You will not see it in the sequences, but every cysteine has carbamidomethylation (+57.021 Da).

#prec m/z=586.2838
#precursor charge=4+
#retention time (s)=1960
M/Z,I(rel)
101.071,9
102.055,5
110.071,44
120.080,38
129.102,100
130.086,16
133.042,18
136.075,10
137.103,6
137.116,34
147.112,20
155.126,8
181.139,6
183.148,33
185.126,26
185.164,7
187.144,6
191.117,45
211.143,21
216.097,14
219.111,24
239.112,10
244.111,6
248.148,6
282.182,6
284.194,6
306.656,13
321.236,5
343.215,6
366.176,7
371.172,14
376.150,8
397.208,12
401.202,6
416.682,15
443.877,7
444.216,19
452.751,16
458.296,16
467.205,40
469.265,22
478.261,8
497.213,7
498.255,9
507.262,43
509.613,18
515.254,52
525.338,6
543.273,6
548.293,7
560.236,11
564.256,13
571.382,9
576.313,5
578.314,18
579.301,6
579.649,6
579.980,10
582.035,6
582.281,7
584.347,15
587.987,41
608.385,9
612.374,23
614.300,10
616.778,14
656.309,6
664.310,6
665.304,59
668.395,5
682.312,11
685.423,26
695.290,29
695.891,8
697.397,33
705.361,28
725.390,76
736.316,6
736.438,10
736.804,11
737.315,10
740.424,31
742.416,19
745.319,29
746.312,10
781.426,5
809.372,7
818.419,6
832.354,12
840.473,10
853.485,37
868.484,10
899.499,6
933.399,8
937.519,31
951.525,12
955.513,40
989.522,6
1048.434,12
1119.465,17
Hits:
1) SRAEAPLKCPLADTHMNSSEK - 0.99
PTMs: only the fixed ones
Elemental formula: C96H160N30O34S2
Calculated mass: 2341.1155 Da
Error: -4.0 ppm
Share of listed intensity explained: 49%
From protein: Leucine-rich repeat-containing protein 42 (LRRC42, Q9Y546)
Residues the ladder does not order: S1-E4, N17-E20
Annotation: 147.112 -> y1, 564.256 -> y5, 695.290 -> y6, 832.354 -> y7, 416.682 -> y7 2+, 933.399 -> y8, 467.205 -> y8 2+, 1048.434 -> y9, 1119.465 -> y10, 560.236 -> y10 2+, 616.778 -> y11 2+, 665.304 -> y12 2+, 443.877 -> y12 3+, 745.319 -> y13 2+, 497.213 -> y13 3+, 809.372 -> y14 2+, 444.216 -> b4, 515.254 -> b5, 306.656 -> b6 2+, 725.390 -> b7, 853.485 -> b8, 507.262 -> b9 2+, 705.361 -> b13 2+, 129.102 -> y1-H2O, 130.086 -> y1-NH3, 656.309 -> y12-H2O 2+, 736.316 -> y13-H2O 2+, 736.804 -> y13-NH3 2+, 498.255 -> b9-H2O 2+, 697.397 -> a7, 371.172 -> int(CPL), 397.208 -> int(PLAD), 401.202 -> int(LADT), 102.055 -> imm(E), 110.071 -> imm(H), 133.042 -> imm(C(cam))

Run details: This one is from Homo sapiens. Protease: trypsin. Fragmentation type: HCD.